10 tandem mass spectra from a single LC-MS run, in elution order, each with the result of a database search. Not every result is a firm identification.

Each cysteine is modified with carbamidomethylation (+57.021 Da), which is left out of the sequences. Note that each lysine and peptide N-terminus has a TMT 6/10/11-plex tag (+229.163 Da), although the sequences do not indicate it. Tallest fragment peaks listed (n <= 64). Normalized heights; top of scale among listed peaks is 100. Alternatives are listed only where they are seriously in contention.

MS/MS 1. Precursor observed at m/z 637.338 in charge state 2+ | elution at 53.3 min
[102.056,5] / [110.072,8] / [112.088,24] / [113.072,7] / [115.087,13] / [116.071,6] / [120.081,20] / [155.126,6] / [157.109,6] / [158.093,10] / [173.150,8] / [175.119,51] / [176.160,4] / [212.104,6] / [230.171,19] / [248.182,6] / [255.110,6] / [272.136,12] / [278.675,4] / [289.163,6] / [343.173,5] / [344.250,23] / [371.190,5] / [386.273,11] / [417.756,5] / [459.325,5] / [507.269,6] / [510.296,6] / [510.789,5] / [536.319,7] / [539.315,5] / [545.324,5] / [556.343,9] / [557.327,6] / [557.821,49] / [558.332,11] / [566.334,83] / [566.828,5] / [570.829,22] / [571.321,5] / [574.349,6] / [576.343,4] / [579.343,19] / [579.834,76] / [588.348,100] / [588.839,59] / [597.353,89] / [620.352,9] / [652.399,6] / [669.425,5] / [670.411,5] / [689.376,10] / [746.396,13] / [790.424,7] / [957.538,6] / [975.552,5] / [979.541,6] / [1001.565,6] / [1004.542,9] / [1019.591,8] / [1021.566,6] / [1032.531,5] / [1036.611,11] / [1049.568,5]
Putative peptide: RTS[Phospho]LFANR
Chance of being right: 90%
Close rivals: RT[Phospho]SLFANR (prob. 10%)
The peaks do not settle the modification site.
Modifications: phosphorylation on S3
Bonds covered: 5 of 7
Fragment matches, taking the likeliest candidate:
* 112.088 = Imm-R-NH3
* 120.081 = Imm-F
* 157.109 = y1-H2O
* 158.093 = y1-NH3
* 175.119 = y1
* 230.171 = tag ion
* 272.136 = y2-NH3
* 289.163 = y2
* 343.173 = y3-NH3
* 386.273 = b1
* 459.325 = a2
* 507.269 = y4
* 556.343 = b3-H3PO4
* 588.348 = p-H3PO4++
* 620.352 = y5
* 669.425 = b4-H3PO4
* 689.376 = y6-H3PO4
* 790.424 = y7-H3PO4

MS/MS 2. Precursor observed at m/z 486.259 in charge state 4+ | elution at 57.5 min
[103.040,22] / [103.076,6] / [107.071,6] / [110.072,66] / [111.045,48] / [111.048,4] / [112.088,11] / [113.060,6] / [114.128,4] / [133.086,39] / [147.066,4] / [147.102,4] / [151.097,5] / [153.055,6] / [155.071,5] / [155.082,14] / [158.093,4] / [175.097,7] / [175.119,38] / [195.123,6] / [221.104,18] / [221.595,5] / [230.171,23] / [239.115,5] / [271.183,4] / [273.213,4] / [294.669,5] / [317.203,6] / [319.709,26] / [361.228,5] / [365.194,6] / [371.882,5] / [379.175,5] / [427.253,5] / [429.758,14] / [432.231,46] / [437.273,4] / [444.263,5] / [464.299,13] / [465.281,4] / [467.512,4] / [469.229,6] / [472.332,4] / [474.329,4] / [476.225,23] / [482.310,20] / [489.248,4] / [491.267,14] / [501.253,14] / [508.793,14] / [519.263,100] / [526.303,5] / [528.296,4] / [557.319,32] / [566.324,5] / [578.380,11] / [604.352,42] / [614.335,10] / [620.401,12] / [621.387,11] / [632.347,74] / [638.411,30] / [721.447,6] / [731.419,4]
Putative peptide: SDSLVPGTHT[Phospho]PPIRR
Chance of being right: 99%
Modifications: phosphorylation on T10
Bonds covered: 8 of 14
Fragment matches:
* 110.072 = Imm-H
* 112.088 = Imm-R-NH3
* 155.082 = PG internal
* 158.093 = y1-NH3
* 175.119 = y1
* 221.104 = TH-H2O internal
* 230.171 = tag ion
* 239.115 = TH internal
* 271.183 = y4++
* 317.203 = b1
* 319.709 = y5++
* 361.228 = y6-H3PO4++
* 429.758 = y7-H3PO4++
* 432.231 = b2
* 464.299 = PPIR internal
* 491.267 = a3
* 501.253 = b3-H2O
* 508.793 = y9-H3PO4++
* 519.263 = b3
* 557.319 = y10-H3PO4++
* 604.352 = a4
* 614.335 = b4-H2O
* 621.387 = y5-NH3
* 632.347 = b4
* 638.411 = y5
* 721.447 = y6-H3PO4
* 731.419 = b5

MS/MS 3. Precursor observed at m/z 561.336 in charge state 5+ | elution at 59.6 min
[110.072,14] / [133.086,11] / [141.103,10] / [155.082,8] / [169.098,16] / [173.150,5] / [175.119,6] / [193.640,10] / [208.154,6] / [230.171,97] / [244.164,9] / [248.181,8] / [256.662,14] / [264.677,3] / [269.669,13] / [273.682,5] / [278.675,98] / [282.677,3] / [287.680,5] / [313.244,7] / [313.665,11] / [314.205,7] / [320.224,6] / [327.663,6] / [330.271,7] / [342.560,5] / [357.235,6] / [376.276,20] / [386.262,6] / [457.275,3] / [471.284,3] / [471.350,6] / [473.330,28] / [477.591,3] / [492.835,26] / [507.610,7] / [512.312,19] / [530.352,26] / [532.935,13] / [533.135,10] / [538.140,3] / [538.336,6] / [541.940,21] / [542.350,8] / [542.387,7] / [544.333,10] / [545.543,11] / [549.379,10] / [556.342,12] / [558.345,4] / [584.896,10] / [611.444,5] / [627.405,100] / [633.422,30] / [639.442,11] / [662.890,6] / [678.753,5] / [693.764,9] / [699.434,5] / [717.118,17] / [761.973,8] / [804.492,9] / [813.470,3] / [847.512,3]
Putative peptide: RTS[Phospho]PSKPSSAPALKPGPK
Chance of being right: 90%
Modifications: phosphorylation on S3
Bonds covered: 11 of 17
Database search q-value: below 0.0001
Fragment matches:
* 141.103 = AP-CO internal
* 155.082 = PG internal
* 169.098 = AP internal
* 193.640 = b1++
* 230.171 = tag ion
* 244.164 = b2++
* 278.675 = b3-H3PO4++
* 314.205 = y4++
* 327.663 = b3++
* 376.276 = y1
* 471.350 = LK internal
* 473.330 = y2
* 492.835 = y5++
* 530.352 = y3
* 542.350 = PSK internal
* 542.387 = ALK internal
* 549.379 = y6++
* 556.342 = b3-H3PO4
* 584.896 = y7++
* 627.405 = y4
* 633.422 = y8++
* 639.442 = PALK internal
* 717.118 = y15+++
* 813.470 = PSKPSS internal

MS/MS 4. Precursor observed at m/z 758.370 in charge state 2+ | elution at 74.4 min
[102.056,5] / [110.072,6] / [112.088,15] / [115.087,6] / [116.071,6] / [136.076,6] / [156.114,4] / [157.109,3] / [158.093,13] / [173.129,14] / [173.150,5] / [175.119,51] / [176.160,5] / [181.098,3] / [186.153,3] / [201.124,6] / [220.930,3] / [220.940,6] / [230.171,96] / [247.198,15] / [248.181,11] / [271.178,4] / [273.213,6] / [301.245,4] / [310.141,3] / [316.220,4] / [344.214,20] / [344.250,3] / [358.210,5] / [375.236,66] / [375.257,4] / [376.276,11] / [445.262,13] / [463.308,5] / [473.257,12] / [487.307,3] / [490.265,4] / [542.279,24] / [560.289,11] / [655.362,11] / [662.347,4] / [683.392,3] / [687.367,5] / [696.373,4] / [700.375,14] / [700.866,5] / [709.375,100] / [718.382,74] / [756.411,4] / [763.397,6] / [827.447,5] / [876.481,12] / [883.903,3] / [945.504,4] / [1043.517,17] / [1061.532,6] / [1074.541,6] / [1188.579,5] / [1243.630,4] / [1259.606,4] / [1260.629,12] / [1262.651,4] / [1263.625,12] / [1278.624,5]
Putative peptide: NES[Phospho]LTATDSLR
Chance of being right: 99%
Modifications: phosphorylation on S3
Bonds covered: 8 of 10
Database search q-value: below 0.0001
Fragment matches:
* 102.056 = Imm-E
* 112.088 = Imm-R-NH3
* 157.109 = y1-H2O
* 158.093 = y1-NH3
* 173.129 = SL-CO internal
* 175.119 = y1
* 201.124 = SL internal
* 230.171 = tag ion
* 271.178 = y2-NH3
* 316.220 = a1
* 344.214 = b1
* 358.210 = y3-NH3
* 375.236 = y3
* 445.262 = a2
* 473.257 = b2
* 490.265 = y4
* 542.279 = b3-H3PO4
* 655.362 = b4-H3PO4
* 662.347 = y6
* 709.375 = p-H3PO4++
* 756.411 = b5-H3PO4
* 763.397 = y7
* 827.447 = b6-H3PO4
* 876.481 = y8
* 945.504 = y9-H3PO4
* 1043.517 = b8-H3PO4
* 1074.541 = y10-H3PO4
* 1243.630 = b10-H3PO4

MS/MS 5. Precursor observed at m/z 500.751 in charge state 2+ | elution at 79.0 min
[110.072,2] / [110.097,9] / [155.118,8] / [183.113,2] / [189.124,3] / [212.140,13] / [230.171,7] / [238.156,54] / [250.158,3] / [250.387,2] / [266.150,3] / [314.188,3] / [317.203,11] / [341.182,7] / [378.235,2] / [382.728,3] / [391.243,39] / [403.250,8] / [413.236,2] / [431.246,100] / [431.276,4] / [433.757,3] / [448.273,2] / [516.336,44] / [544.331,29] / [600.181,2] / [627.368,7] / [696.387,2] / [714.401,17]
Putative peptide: SNIT[Phospho]SLG
Chance of being right: 85%
Close rivals: SNITS[Phospho]LG (prob. 15%)
The peaks do not settle the modification site.
Modifications: phosphorylation on T4
Bonds covered: 4 of 6
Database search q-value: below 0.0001
Fragment matches, taking the likeliest candidate:
* 189.124 = y2
* 230.171 = tag ion
* 317.203 = b1
* 403.250 = a2
* 413.236 = b2-H2O
* 431.246 = b2
* 516.336 = a3
* 544.331 = b3
* 627.368 = b4-H3PO4
* 714.401 = b5-H3PO4

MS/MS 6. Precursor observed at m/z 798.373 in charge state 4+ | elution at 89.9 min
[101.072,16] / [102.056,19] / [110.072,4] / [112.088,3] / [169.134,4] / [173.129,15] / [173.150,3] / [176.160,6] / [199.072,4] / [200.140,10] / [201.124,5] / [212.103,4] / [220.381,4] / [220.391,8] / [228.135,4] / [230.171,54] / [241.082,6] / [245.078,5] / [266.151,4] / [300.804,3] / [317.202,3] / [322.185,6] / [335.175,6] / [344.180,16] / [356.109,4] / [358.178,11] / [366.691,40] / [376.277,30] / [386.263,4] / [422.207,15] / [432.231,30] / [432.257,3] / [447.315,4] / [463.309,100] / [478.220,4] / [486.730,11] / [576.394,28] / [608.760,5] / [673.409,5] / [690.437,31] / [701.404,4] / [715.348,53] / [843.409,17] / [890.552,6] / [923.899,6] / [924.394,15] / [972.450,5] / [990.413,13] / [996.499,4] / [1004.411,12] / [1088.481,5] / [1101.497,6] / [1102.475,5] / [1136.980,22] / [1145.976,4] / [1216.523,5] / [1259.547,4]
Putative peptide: SDVS[Phospho]DQEEDEESERCPVSINLSK
Chance of being right: 99%
Modifications: phosphorylation on S4
Bonds covered: 8 of 22
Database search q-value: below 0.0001
Fragment matches:
* 101.072 = Imm-Q
* 102.056 = Imm-E
* 112.088 = Imm-R-NH3
* 173.129 = SI-CO internal
* 200.140 = IN-CO internal
* 201.124 = SI internal
* 228.135 = IN internal
* 230.171 = tag ion
* 245.078 = ED internal
* 317.202 = b1
* 376.277 = y1
* 432.231 = b2
* 463.309 = y2
* 576.394 = y3
* 673.409 = y4-NH3
* 690.437 = y4
* 715.348 = b5-H3PO4
* 843.409 = b6-H3PO4
* 890.552 = y6
* 923.899 = b14-H3PO4++
* 972.450 = b7-H3PO4
* 996.499 = y15++
* 1101.497 = b8-H3PO4
* 1216.523 = b9-H3PO4

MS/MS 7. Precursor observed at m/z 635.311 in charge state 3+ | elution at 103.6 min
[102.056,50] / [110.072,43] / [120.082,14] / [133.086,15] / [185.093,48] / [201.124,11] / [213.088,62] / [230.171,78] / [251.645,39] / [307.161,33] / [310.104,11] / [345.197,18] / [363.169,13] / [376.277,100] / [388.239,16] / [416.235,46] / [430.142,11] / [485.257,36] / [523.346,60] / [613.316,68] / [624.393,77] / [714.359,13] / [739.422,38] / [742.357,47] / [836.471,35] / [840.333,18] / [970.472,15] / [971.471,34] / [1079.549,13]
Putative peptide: DAS[Phospho]QELDPDTFK
Chance of being right: 99%
Modifications: phosphorylation on S3
Bonds covered: 8 of 11
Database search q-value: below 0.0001
Fragment matches:
* 102.056 = Imm-E
* 120.082 = Imm-F
* 185.093 = DP-CO internal
* 213.088 = DP internal
* 230.171 = tag ion
* 345.197 = b1
* 376.277 = y1
* 388.239 = a2
* 416.235 = b2
* 485.257 = b3-H3PO4
* 523.346 = y2
* 613.316 = b4-H3PO4
* 624.393 = y3
* 739.422 = y4
* 742.357 = b5-H3PO4
* 836.471 = y5
* 840.333 = b5
* 970.472 = b7-H3PO4

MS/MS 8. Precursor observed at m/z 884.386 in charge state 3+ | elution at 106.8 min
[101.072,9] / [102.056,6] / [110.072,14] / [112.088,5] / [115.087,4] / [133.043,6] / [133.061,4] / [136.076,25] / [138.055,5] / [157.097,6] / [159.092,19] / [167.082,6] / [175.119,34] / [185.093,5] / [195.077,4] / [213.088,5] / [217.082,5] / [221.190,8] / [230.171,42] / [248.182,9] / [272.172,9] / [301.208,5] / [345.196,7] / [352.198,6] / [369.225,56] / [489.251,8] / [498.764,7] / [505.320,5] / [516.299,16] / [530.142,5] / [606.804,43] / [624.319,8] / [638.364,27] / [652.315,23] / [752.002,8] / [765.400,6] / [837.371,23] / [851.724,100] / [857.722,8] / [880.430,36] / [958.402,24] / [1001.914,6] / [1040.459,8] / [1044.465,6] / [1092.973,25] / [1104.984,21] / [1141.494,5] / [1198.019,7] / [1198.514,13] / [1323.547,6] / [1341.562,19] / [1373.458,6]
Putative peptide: DSGYIDCWDSERSDSLS[Phospho]PPR
Chance of being right: 95%
Modifications: phosphorylation on S17
Bonds covered: 12 of 19
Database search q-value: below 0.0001
Fragment matches:
* 102.056 = Imm-E
* 112.088 = Imm-R-NH3
* 133.043 = Imm-C(cam)
* 136.076 = Imm-Y
* 159.092 = Imm-W
* 175.119 = y1
* 217.082 = SE internal
* 230.171 = tag ion
* 272.172 = y2
* 345.196 = b1
* 352.198 = y3-NH3
* 369.225 = y3
* 489.251 = b3
* 498.764 = y9-H3PO4++
* 606.804 = y11-H3PO4++
* 624.319 = a4
* 638.364 = y6-H3PO4
* 652.315 = b4
* 765.400 = b5
* 837.371 = y14-H3PO4++
* 851.724 = p-H3PO4+++
* 880.430 = b6
* 958.402 = b14++
* 1001.914 = b15++
* 1040.459 = b7
* 1092.973 = b17-H3PO4++
* 1104.984 = y19-H3PO4++
* 1141.494 = b18-H3PO4++
* 1323.547 = b9-H2O
* 1341.562 = b9

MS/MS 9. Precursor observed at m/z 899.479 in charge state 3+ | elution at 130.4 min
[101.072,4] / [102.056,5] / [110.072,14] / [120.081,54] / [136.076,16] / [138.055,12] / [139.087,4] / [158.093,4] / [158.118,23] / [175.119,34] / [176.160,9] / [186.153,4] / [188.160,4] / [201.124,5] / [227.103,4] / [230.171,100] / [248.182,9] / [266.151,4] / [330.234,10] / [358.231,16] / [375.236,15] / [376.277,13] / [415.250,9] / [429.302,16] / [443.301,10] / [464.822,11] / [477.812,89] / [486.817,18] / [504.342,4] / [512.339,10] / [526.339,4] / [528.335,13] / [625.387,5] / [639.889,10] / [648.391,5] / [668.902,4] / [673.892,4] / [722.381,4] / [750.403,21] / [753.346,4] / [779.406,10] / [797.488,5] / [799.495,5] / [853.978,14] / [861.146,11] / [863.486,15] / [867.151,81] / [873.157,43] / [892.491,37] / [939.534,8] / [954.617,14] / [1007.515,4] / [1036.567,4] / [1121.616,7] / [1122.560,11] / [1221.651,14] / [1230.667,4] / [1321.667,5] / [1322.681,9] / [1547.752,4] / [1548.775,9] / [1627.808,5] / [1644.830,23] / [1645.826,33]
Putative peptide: QGLKS[Phospho]PPESLNDLGAFESLR
Chance of being right: 99%
Modifications: phosphorylation on S5
Bonds covered: 12 of 19
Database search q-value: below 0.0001
Fragment matches:
* 101.072 = Imm-Q
* 102.056 = Imm-E
* 120.081 = Imm-F
* 158.093 = y1-NH3
* 175.119 = y1
* 230.171 = tag ion
* 330.234 = a1
* 358.231 = b1
* 375.236 = y3
* 415.250 = b2
* 443.301 = b4++
* 477.812 = b5-H3PO4++
* 526.339 = b6-H3PO4++
* 528.335 = b3
* 722.381 = y6
* 779.406 = y7
* 853.978 = b12-H3PO4++
* 892.491 = y8
* 954.617 = b5-H3PO4
* 1007.515 = y9
* 1321.667 = y12
* 1627.808 = y15-NH3
* 1644.830 = y15
* 1645.826 = y15 isotope

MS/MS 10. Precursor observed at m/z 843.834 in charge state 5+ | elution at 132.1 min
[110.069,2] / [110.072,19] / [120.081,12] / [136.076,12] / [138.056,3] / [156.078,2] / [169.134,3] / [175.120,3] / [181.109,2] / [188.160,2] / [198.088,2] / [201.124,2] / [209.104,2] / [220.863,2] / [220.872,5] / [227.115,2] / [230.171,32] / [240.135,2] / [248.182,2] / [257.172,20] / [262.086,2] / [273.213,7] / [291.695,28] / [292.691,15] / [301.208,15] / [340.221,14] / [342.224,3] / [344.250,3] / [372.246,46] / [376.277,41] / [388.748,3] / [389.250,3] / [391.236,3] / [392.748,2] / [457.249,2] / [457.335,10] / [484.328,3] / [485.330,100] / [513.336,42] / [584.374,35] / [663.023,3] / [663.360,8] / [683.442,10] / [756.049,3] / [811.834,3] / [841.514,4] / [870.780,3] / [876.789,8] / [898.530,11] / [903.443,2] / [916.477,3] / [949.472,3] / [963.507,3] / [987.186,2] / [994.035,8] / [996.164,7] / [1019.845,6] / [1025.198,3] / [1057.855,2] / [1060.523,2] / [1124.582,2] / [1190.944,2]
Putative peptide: AAIPPPVYEEPDRPRS[Phospho]PTGPSNSFLANM[Oxidation]GGTVAHK
Chance of being right: 75%
Fragment matches:
* 110.072 = Imm-H
* 120.081 = Imm-F
* 136.076 = Imm-Y
* 181.109 = AH-CO internal
* 201.124 = TV internal
* 209.104 = AH internal
* 230.171 = tag ion
* 257.172 = y2++
* 262.086 = NM[Oxidation] internal
* 273.213 = a1
* 292.691 = y3++
* 301.208 = b1
* 342.224 = y4++
* 344.250 = a2
* 372.246 = b2
* 376.277 = y1
* 391.236 = PPPV internal
* 392.748 = y5++
* 457.249 = PPVY internal
* 457.335 = a3
* 485.330 = b3
* 513.336 = y2
* 584.374 = y3
* 663.360 = y11-H2O++
* 683.442 = y4
* 841.514 = y6
* 898.530 = y7
* 994.035 = b16-H3PO4++

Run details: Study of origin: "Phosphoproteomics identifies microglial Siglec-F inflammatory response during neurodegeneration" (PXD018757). This sample is of Mus musculus origin. Urea lysis, trypsin digestion, TMT 6/10-plex labelling, pTyr IP plus IMAC, pSer/pThr motif IP, high-pH fractionation, Fe-NTA; nanoLC-MS/MS on Q Exactive Plus/HF-X Orbitrap, HCD. Recorded for this sample: method: TMT labelled, phosphopeptide enrichment, LC-MS/MS. Proteins were digested with trypsin. Fragmentation by HCD.